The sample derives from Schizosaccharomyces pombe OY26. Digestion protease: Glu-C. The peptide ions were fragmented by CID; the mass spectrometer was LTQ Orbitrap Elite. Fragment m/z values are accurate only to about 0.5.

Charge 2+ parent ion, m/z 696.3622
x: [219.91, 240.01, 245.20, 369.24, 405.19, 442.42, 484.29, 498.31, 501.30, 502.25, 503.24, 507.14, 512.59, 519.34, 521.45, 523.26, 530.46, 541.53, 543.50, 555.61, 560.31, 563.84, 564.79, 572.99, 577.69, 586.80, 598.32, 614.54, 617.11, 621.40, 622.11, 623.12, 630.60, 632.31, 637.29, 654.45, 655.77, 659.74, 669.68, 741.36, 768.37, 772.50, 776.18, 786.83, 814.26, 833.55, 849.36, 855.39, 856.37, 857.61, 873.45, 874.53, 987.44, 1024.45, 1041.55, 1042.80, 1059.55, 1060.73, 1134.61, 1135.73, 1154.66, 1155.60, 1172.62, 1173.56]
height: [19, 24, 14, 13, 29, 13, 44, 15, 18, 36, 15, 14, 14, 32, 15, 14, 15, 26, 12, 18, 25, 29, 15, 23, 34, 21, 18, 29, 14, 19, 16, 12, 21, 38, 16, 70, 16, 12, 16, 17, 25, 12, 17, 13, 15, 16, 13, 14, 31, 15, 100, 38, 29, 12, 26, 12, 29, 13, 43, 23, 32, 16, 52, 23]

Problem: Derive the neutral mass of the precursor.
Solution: The m/z less the proton mass (1.00728), all multiplied by 2, is 1390.710 Da.

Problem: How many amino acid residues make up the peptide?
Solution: Residue count: 12.

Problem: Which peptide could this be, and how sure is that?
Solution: EKFNPSEKVISN
Estimated confidence: 99%

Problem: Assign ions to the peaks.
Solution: b3 405.19, b4-H2O 501.30, b4-NH3 502.25, b4-NH3+i 503.24, b4 519.34, y5 560.31, b5-H2O 598.32, y11^2 632.31, b7-H2O 814.26, y8-H2O 855.39, y8 873.45, y8+i 874.53, y9 987.44, b9-H2O 1041.55, b9 1059.55, b9+i 1060.73, y10 1134.61, y10+i 1135.73, b10-H2O 1154.66, b10 1172.62, b10+i 1173.56

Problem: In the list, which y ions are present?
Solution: y5, y8, y9, y10 and y11.

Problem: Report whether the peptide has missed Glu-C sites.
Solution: The number of missed sites is 2: after E1 and E7.

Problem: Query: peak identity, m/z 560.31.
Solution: The ion observed at m/z 560.31 is y5. It represents the last 5 residues (KVISN), charge 1+.